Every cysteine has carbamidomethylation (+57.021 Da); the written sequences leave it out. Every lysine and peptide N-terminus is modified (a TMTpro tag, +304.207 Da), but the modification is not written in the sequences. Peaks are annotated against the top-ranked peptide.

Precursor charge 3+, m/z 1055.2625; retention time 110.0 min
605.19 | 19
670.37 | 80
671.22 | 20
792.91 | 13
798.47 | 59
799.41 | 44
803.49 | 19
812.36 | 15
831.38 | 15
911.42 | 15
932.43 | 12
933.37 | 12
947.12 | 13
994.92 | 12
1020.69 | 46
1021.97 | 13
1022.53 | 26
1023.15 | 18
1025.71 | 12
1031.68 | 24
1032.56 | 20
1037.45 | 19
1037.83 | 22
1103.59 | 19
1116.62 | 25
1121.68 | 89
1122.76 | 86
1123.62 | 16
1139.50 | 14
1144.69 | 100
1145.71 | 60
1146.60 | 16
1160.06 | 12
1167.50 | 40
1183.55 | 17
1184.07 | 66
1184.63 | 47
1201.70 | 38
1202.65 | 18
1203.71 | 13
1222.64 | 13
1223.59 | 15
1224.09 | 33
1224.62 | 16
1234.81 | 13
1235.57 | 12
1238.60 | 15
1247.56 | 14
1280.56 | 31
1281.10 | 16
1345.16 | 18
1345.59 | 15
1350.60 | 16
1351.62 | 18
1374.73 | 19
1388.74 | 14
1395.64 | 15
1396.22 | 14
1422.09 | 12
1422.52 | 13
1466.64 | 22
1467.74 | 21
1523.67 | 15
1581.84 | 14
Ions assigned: 670.37 y6; 798.47 y7; 911.42 y8; 1121.68 y10; 1234.81 y11; 1116.62 y21^2; 1345.16 y26^2; 803.49 b6; 932.43 b7; 1031.68 b8; 1144.69 b9; 1201.70 b10; 792.91 b14^2; 1022.53 b18^2; 1184.07 b21^2; 1388.74 b25^2; 671.22 y6 13C; 1032.56 b8 13C; 1145.71 b9 13C; 1202.65 b10 13C
Peptide: AVASAVEVLGPDAVADCLPLLQPLALTR, probability 90%
Molecular formula: C135[13C]7H240N34[15N]2O42S
Calculated mass: 3162.7647 Da
Mass error: +0.3 ppm
Matched intensity: 45%
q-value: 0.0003
Organism: Streptomyces formicae
Measured neutral mass: 3162.766 Da

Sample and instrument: Biological source: Streptomyces formicae. Proteins were digested with trypsin. Mass spectrometer Orbitrap Eclipse, fragmentation CID. MS2 resolution: low (0.5 m/z tolerance).